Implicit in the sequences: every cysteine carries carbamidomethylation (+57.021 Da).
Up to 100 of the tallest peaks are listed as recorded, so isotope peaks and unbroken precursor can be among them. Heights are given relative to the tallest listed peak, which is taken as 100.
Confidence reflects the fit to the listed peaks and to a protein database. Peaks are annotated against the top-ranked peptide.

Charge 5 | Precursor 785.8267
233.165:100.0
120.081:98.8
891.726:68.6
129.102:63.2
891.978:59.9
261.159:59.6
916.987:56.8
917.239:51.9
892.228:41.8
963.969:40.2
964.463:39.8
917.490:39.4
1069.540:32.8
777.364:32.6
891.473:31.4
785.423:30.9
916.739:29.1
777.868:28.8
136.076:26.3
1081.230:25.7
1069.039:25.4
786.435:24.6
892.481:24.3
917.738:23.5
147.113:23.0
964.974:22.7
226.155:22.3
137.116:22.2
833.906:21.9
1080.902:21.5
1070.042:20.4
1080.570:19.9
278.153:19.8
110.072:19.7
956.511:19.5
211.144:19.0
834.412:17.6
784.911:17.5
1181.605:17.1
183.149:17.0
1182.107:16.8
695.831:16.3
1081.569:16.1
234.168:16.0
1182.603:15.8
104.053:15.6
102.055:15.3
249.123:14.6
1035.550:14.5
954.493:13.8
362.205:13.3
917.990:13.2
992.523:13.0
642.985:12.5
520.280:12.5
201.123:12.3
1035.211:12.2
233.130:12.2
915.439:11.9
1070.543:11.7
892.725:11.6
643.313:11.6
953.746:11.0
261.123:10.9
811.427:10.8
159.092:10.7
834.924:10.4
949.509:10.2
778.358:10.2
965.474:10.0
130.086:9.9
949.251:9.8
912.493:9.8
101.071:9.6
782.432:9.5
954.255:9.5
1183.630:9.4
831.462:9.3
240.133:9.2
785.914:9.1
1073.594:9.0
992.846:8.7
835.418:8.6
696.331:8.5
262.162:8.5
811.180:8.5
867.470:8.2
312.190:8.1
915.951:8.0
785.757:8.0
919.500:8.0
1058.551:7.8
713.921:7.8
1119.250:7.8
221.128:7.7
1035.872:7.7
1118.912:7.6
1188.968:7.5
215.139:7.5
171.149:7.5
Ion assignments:
101.071 → Q immonium
102.055 → E immonium
104.053 → M immonium
110.072 → H immonium
120.081 → F immonium
129.102 → y1-H2O
130.086 → y1-NH3
136.076 → Y immonium
147.113 → y1
183.149 → int(PL-CO)
211.144 → int(PL)
221.128 → int(FT-CO)
226.155 → int(KP)
233.165 → a2
234.168 → a2 isotope
249.123 → int(FT)
261.123 → y2-NH3
261.159 → b2
262.162 → b2 isotope
278.153 → y2
312.190 → int(TPL)
362.205 → b3
520.280 → y4
642.985 → y17+++
643.313 → y17+++ isotope
695.831 → y13++
696.331 → y13++ isotope
777.364 → y14++
777.868 → y14++ isotope
833.906 → y15++
834.412 → y15++ isotope
915.439 → y16++
954.493 → y25+++
963.969 → y17++
964.463 → y17++ isotope
1069.039 → y19++
1069.540 → y19++ isotope
1070.042 → y19++ 2nd isotope
1070.543 → y19++ 3rd isotope
1073.594 → b28+++
1080.570 → y28+++
1080.902 → y28+++ isotope
1081.230 → y28+++ 2nd isotope
1081.569 → y28+++ 3rd isotope
1181.605 → y21++
1182.107 → y21++ isotope
1182.603 → y21++ 2nd isotope
Best candidate: IFTPLLHQIELEKPKPIPYIYGSRGPTEADELMK with an M+1 precursor, 85%
Modified residues: none
Calculated mass: 3923.0907 Da
Bond coverage: 15 of 33
Protein: Glucose-6-phosphate 1-dehydrogenase (G6PD, P11413)
Organism: Homo sapiens
Measured neutral mass: 3924.097 Da (M+1 peak)
Residues the ladder does not order: I1-F2, P4-L6, H7-I9, E10-K13, P14-K15, P16-I17, G22-E28, A29-D30, E31-L32

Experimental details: The sample was taken from Homo sapiens. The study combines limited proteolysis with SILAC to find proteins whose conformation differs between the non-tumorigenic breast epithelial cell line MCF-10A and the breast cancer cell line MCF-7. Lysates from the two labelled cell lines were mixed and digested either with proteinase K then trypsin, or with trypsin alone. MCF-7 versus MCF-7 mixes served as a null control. Conditions of this sample: strain: MCF-7; material: cell lysate; method: SILAC, Q Exactive; silac pair: MCF-7 vs MCF-7 control. The digestion used trypsin. Acquired with HCD fragmentation.